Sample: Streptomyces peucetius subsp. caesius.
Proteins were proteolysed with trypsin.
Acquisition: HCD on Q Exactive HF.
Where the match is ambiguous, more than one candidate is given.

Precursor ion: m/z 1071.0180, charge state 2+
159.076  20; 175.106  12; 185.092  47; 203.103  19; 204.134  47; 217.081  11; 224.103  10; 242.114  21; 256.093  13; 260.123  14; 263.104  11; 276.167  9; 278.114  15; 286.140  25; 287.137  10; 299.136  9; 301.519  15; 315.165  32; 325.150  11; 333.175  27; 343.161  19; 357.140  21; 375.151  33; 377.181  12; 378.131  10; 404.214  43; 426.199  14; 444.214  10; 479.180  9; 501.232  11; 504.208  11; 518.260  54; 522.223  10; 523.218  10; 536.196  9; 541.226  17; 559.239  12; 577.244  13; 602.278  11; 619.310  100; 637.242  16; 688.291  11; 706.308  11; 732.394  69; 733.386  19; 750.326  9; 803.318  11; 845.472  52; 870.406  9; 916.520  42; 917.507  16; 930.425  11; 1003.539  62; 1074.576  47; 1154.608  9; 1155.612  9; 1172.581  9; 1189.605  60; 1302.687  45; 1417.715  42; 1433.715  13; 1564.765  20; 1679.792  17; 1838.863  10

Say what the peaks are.
159.08,internal TG
175.11,a2
185.09,b2-H2O
203.10,b2
204.13,y2
217.08,internal TD
242.11,internal TTG-H2O
260.12,internal TTG
263.10,internal DF
286.14,b3-H2O
287.14,internal TNA
315.17,y3-H2O
333.18,y3
343.16,b4-H2O
375.15,internal TGTD
378.13,internal DFD
404.21,y4
444.21,b5-H2O
479.18,internal TDFD
501.23,y5-NH3
518.26,y5
559.24,b6-H2O
577.24,b6
602.28,y6-NH3
619.31,y6
706.31,b7-H2O
732.39,y7
845.47,y8
916.52,y9
1003.54,y10
1074.58,y11
1172.58,y12-NH3
1189.61,y12
1302.69,y13
1417.72,y14
1679.79,y16

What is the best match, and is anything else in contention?
TTTGTDFDLDASALLTNAEGK (prob. 99%)

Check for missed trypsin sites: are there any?
No missed sites.

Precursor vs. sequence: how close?
Calculated m/z: 1071.0159; error: +2.0 ppm.

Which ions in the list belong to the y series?
y2, y3, y4, y5, y6, y7, y8, y9, y10, y11, y12, y13, y14 and y16.

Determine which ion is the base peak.
Identity of m/z 619.310: y6 - the last 6 residues (TNAEGK), charge 1+.